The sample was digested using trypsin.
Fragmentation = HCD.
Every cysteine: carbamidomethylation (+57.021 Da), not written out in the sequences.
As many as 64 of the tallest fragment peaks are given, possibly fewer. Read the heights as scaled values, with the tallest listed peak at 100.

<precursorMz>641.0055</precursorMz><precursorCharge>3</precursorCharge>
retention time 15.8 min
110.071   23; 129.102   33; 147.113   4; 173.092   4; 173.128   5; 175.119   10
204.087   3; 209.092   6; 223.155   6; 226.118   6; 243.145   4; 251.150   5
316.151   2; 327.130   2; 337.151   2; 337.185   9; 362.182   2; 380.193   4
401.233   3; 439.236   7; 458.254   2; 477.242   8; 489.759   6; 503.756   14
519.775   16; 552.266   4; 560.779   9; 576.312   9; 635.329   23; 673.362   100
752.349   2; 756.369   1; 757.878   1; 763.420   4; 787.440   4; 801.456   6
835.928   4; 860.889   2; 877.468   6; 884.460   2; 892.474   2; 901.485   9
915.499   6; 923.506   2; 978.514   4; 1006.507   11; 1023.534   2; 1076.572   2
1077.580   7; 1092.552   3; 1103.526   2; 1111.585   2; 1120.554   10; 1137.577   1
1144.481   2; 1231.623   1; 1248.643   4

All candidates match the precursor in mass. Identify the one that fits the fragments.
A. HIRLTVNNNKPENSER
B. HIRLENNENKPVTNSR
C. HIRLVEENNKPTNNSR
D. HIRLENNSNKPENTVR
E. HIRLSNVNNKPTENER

It's B: HIRLENNENKPVTNSR. Matches (b and y ions) = 5 for A, 21 for B, 5 for C, 8 for D and 5 for E.

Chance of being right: 0.99
Fragment ions:
110.071: H immonium
175.119: y1
223.155: a2
243.145: internal NK
251.150: b2
337.185: y6++
401.233: y7++
439.236: b7++
458.254: y8++
477.242: y4
503.756: b8++
552.266: b9-NH3++
560.779: b9++
576.312: y5
635.329: p-NH3+++
673.362: y6
757.878: y13++
763.420: b6
801.456: y7
835.928: y14++
877.468: b7
892.474: y15++
915.499: y8
978.514: a8
1006.507: b8
1092.552: a9
1103.526: b9-NH3
1120.554: b9
1231.623: b10-NH3
1248.643: b10